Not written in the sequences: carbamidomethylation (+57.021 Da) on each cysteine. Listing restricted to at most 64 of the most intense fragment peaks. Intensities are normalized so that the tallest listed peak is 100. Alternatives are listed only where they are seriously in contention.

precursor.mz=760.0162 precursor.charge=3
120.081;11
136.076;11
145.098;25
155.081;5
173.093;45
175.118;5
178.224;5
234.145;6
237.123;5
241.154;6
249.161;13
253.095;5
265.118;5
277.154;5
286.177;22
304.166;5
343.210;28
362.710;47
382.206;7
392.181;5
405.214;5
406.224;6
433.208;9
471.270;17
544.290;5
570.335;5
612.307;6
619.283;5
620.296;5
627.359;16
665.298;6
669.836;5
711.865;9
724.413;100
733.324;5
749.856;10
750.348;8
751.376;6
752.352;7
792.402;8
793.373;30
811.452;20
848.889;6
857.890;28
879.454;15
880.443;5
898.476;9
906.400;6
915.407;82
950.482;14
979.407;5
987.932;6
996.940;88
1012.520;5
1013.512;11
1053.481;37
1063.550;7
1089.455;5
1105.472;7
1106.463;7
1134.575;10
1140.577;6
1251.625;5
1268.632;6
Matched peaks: [(544.290, "y5"), (792.402, "y7 +TF"), (950.482, "y9 +AS"), (1063.550, "y10 +L"), (1251.625, "y12 +ST"), (669.836, "y13^2 +S"), (749.856, "y14^2 +C"), (793.373, "y15^2 +S"), (857.890, "y16^2 +E"), (915.407, "y17^2 +D"), (996.940, "y18^2 +Y"), (1053.481, "y19^2 +L"), (173.093, "b2 +TA"), (286.177, "b3 +L"), (343.210, "y3-17"), (848.889, "y16-18^2"), (906.400, "y17-18^2"), (987.932, "y18-18^2"), (155.081, "b2-18"), (145.098, "a2"), (249.161, "internal-LY-28"), (277.154, "internal-LY"), (392.181, "internal-LYD"), (120.081, "imm. F"), (136.076, "imm. Y")]
Peptide candidates:
* TALYDESCSSTLASTFSN[-17.0265]GRK | toss-up, 55%

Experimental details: Taxon: Mus musculus. Experimental condition: strain: MIN6; material: small extracellular vesicles from beta cells. Digestion enzyme: trypsin. Which instrument and fragmentation? Orbitrap Fusion Lumos and HCD.